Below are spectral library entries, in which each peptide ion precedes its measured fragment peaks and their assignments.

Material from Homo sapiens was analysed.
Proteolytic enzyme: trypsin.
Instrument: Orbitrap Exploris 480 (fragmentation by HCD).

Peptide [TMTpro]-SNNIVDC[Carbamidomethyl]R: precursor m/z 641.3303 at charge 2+
112.051 / 3
112.087 / 5 <immonium R-NH3>
125.172 / 3
136.062 / 5
138.055 / 3
152.057 / 3
158.092 / 4 <y1-NH3>
173.149 / 4
175.119 / 14 <y1>
203.059 / 4
230.170 / 30
244.140 / 2
248.194 / 3
276.065 / 2
305.214 / 13 <intact tag>
318.123 / 9 <y2-NH3>
335.149 / 100 <y2>
362.235 / 3
378.267 / 4
388.288 / 3
392.245 / 4 <b1>
406.262 / 17
433.149 / 5 <y3-NH3>
450.176 / 3 <y3>
451.319 / 15
506.288 / 4 <b2>
507.310 / 7
517.294 / 5
519.289 / 3
522.356 / 18
534.301 / 2
535.304 / 30
561.271 / 2
591.326 / 3
592.331 / 7 <a3>
593.334 / 8
620.331 / 15 <b3>
651.400 / 2
705.421 / 6 <a4>
733.414 / 10 <b4>
747.449 / 4
748.452 / 48
761.399 / 12
832.430 / 6
859.483 / 5
877.493 / 6
898.465 / 3
922.503 / 3
947.511 / 7 <b6>
978.543 / 4
1052.488 / 4
1053.585 / 7
1108.514 / 5
1109.512 / 10
1109.616 / 6
1110.529 / 3
1110.594 / 4
1124.518 / 5
1124.614 / 3
1125.530 / 14
1125.622 / 17
1126.535 / 53
1126.628 / 19
1127.632 / 45
ID confidence: 0.99

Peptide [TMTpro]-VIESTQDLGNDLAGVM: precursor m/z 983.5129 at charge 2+
120.081 / 14
136.062 / 9
136.076 / 10
150.058 / 14 <y1>
152.057 / 15
172.072 / 11 <internal-GN>
201.123 / 19 <internal-DL-CO>
227.102 / 9
228.134 / 11 <internal-AGV>
229.118 / 16 <internal-DL>
230.077 / 11 <internal-ND>
230.170 / 22
242.150 / 7 <internal-LAG>
244.093 / 26 <internal-QD>
287.098 / 24 <internal-GND>
305.214 / 18 <intact tag>
345.140 / 17 <internal-TQD>
355.161 / 19
357.176 / 9 <internal-QDL>
376.288 / 14 <a1>
388.287 / 8
399.738 / 14
400.182 / 23 <internal-DLGN>
404.283 / 60 <b1>
408.742 / 17
418.298 / 13
432.172 / 14 <internal-STQD>
451.319 / 20
484.203 / 14
512.767 / 12
515.209 / 12
517.367 / 56 <b2>
521.280 / 21
530.286 / 8
539.290 / 18
548.372 / 52
584.651 / 8
646.409 / 94 <b3>
689.688 / 14
690.021 / 18
715.431 / 15 <b4-H2O>
727.717 / 9
729.873 / 12
733.441 / 51 <b4>
738.879 / 17
816.478 / 25 <b5-H2O>
832.424 / 7
833.432 / 17
834.490 / 37 <b5>
876.473 / 8
944.538 / 12 <b6-H2O>
947.520 / 8
962.547 / 27 <b6>
997.518 / 7
1021.513 / 8
1034.027 / 21
1059.566 / 8 <b7-H2O>
1060.557 / 12 <b7-NH3>
1061.560 / 14 <b7-NH3 13C>
1077.575 / 100 <b7>
1190.663 / 15 <b8>
1247.687 / 10 <b9>
1248.133 / 8
1476.744 / 8 <b11>
ID confidence: 0.99

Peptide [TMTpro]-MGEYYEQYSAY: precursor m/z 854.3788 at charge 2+
110.071 / 1
119.049 / 3
136.062 / 2
136.076 / 100 <immonium Y>
147.076 / 2
152.057 / 3
159.076 / 5 <internal-SA>
159.092 / 3
165.055 / 3
175.119 / 2
182.081 / 13 <y1>
212.103 / 1
223.108 / 2 <internal-YS-CO>
230.170 / 4
233.092 / 6 <internal-YS-H2O>
238.082 / 1
240.098 / 8 <internal-EQ-H2O>
246.124 / 1
247.108 / 3
251.103 / 2 <internal-YS>
253.118 / 4 <y2>
258.108 / 3 <internal-EQ>
264.134 / 2 <internal-QY-CO>
265.118 / 3 <internal-EY-CO>
274.119 / 1
275.103 / 3 <internal-EY-H2O>
292.129 / 2 <internal-QY>
293.113 / 7 <internal-EY>
299.139 / 2 <internal-YY-CO>
304.129 / 2
305.214 / 3 <intact tag>
327.134 / 1 <internal-YY>
343.140 / 1
344.124 / 2
358.140 / 1
361.151 / 3
362.135 / 1
408.260 / 2 <a1>
421.172 / 2 <internal-YEQ>
436.255 / 9 <b1>
451.320 / 1
455.156 / 1
473.166 / 1
493.276 / 4 <b2>
594.324 / 5 <a3>
621.316 / 1
622.319 / 35 <b3>
757.387 / 9 <a4>
767.372 / 2 <b4-H2O>
784.381 / 1
785.382 / 53 <b4>
920.451 / 6 <a5>
948.446 / 17 <b5>
1049.493 / 3 <a6>
1077.489 / 13 <b6>
1094.513 / 2
1177.551 / 1 <a7>
1205.547 / 4 <b7>
ID confidence: 0.99

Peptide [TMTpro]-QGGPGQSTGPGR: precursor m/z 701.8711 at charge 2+
112.050 / 7
112.087 / 7 <immonium R-NH3>
136.062 / 93
138.626 / 5
138.737 / 3
150.077 / 3
152.057 / 11
155.082 / 3
156.052 / 2
158.092 / 5 <y1-NH3>
172.108 / 4
175.119 / 17 <y1>
230.170 / 13
232.083 / 3
250.093 / 3
269.161 / 3
272.172 / 3
283.140 / 3 <internal-PGQ>
305.214 / 7 <intact tag>
312.049 / 20
312.167 / 11 <y3-NH3>
322.242 / 3
329.193 / 7 <y3>
330.060 / 14
369.188 / 7 <y4-NH3>
386.215 / 9 <y4>
397.183 / 3
405.278 / 7 <a1>
433.273 / 13 <b1>
487.262 / 6 <y5>
490.295 / 5 <b2>
547.316 / 11 <b3>
574.295 / 3 <y6>
592.814 / 4
683.311 / 2
684.311 / 5
685.318 / 5
693.363 / 4 <precursor-NH3^2+>
743.922 / 2
823.891 / 3
829.450 / 5 <b6>
839.402 / 3 <y9-NH3>
856.422 / 6 <y9>
913.449 / 6 <y10>
953.447 / 3 <y11-NH3>
970.471 / 19 <y11>
1081.495 / 2
1091.521 / 3
1098.529 / 4
1155.553 / 2
1171.226 / 3
1173.573 / 13
1203.592 / 3
1212.585 / 2
1227.588 / 4
1228.594 / 8
1229.595 / 13
1230.597 / 20
1245.611 / 26
1246.615 / 59
1247.619 / 100
1273.606 / 3
1274.609 / 4
1276.618 / 5
ID confidence: 0.99

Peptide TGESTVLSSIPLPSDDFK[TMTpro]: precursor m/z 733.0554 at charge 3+
110.071 / 61
116.071 / 8
120.081 / 53 <immonium F>
136.062 / 8
136.076 / 15
152.057 / 17
157.097 / 22
159.077 / 13 <b2>
175.119 / 25
183.149 / 28
185.092 / 20
185.165 / 8
187.071 / 12
201.123 / 12
203.066 / 23
211.144 / 17
213.160 / 7
217.082 / 8
230.170 / 41
235.119 / 15
241.082 / 7
244.093 / 10
260.088 / 11
270.145 / 15
282.108 / 9 <internal-PSD-H2O>
288.119 / 13 <b3>
300.119 / 14 <internal-PSD>
304.161 / 10
305.214 / 33 <intact tag>
357.140 / 9 <b4-H2O>
388.288 / 17
392.247 / 8
404.283 / 12
406.262 / 19
413.129 / 9
415.146 / 26 <internal-PSDD>
418.298 / 16
432.145 / 8
440.178 / 8
451.320 / 100 <y1>
463.284 / 8
501.335 / 8
506.767 / 24 <y6^2+>
519.347 / 25
521.289 / 29
549.375 / 10
557.256 / 14 <b6-H2O>
575.267 / 11 <b6>
578.310 / 10
598.388 / 48 <y2>
635.332 / 28
647.405 / 23
706.404 / 15
713.415 / 20 <y3>
749.374 / 8
776.449 / 18
828.444 / 19 <y4>
847.485 / 16
864.397 / 11
897.464 / 7 <y5-H2O>
915.473 / 31 <y5>
962.516 / 8
1012.528 / 28 <y6>
1310.697 / 10
ID confidence: 0.99